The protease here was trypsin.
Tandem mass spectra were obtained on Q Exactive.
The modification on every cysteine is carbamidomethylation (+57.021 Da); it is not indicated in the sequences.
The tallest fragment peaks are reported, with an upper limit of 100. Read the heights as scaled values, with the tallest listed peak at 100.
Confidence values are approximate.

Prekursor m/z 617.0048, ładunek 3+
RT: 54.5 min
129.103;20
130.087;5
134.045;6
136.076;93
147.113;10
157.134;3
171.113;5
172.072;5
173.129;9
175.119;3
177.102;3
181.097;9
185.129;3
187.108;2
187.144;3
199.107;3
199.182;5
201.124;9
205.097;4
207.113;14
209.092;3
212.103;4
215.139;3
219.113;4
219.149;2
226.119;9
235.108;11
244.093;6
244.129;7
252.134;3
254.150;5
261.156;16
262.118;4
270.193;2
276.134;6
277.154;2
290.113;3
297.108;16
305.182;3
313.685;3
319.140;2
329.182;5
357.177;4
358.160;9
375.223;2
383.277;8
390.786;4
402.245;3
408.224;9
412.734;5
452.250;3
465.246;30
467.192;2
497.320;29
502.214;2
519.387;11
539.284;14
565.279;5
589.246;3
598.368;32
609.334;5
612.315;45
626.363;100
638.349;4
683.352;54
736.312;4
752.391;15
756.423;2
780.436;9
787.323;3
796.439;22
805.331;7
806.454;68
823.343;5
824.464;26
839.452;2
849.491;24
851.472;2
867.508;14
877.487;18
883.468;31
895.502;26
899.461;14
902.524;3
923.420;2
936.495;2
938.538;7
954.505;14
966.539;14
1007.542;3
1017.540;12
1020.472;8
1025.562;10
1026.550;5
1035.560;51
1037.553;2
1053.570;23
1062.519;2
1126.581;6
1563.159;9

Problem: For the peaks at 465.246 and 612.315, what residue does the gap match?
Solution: gap=147.069; residue=phenylalanine (F); residue mass=147.068

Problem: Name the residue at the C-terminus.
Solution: The residue is lysine (K).

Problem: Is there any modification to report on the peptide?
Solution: Nope.

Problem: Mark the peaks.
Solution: 147.113 y1, 261.156 y2, 408.224 y3, 465.246 y4, 612.315 y5, 683.352 y6, 796.439 y7, 883.468 y8, 954.505 y9, 1126.581 y11, 270.193 b2, 383.277 b3, 497.320 b4, 626.363 b5, 313.685 b5++, 824.464 b7, 412.734 b7++, 895.502 b8, 966.539 b9, 1053.570 b10, 129.103 y1-H2O, 130.087 y1-NH3, 244.129 y2-NH3, 936.495 y9-H2O, 1007.542 y10-H2O, 609.334 b5-NH3, 806.454 b7-H2O, 877.487 b8-H2O, 1035.560 b10-H2O, 598.368 a5, 867.508 a8, 938.538 a9, 157.134 internal-LA-CO, 171.113 internal-PT-CO, 173.129 internal-SL-CO, 177.102 internal-FG-CO, 181.097 internal-PT-H2O, 185.129 internal-LA, 199.107 internal-PT, 201.124 internal-SL, 205.097 internal-FG, 219.113 internal-AF, 244.093 internal-NE, 262.118 internal-FN, 276.134 internal-AFG, 319.140 internal-GFN, 357.177 internal-INE

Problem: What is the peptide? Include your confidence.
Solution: RIINEPTAASLAFGFNK (confidence 0.99)
Another precursor seems to contribute: GNYFNVSFGTK (2+), giving 172.072 b2, 305.182 y3, 452.250 y4, 539.284 y5, 638.349 y6, 752.391 y7, 899.461 y8